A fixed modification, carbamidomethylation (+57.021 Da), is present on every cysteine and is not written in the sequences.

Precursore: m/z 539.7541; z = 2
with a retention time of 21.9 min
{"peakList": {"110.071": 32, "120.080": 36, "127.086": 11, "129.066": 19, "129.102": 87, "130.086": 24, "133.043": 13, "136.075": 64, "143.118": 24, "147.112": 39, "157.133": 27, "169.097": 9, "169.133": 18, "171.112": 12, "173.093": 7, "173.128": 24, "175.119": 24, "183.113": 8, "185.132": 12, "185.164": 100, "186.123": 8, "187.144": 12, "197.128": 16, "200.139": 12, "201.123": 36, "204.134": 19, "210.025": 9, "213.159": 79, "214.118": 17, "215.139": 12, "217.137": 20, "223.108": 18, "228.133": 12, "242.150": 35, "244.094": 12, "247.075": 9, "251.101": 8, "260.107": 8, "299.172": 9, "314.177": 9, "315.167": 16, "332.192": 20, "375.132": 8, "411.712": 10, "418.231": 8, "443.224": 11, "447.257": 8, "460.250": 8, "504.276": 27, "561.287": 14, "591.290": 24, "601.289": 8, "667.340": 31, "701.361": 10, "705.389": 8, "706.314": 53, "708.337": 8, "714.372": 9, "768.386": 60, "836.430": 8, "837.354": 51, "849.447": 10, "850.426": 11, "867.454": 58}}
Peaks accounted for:
| m/z | ion |
|---|---|
| 129.066 | b2 |
| 129.102 | y1-H2O |
| 130.086 | y1-NH3 |
| 147.112 | y1 |
| 186.123 | y2-H2O |
| 204.134 | y2 |
| 242.150 | b3 |
| 315.167 | y3-NH3 |
| 332.192 | y3 |
| 375.132 | internal DMQ |
| 443.224 | y4-NH3 |
| 460.250 | y4 |
| 591.290 | y5 |
| 706.314 | y6 |
| 837.354 | y7 |
Peptide matches:
1. AGLMDMQQGK (99%)
Calculated monoisotopic mass: 1077.4947 Da
Precursor error: -1.0 ppm
Cleavages seen: 8 of 9
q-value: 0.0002
Neutral mass: 1077.494 Da
Residues the ladder does not order: A1-G2

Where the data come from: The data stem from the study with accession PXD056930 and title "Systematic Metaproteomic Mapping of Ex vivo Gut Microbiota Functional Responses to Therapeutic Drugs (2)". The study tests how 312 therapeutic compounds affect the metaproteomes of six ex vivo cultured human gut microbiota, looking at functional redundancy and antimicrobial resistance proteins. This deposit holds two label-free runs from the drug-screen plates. The sample: organism: human gut metagenome; material: feces (ex vivo cultured gut microbiota). The digest was prepared with trypsin. Instrument: Orbitrap Exploris 480 (fragmentation by HCD).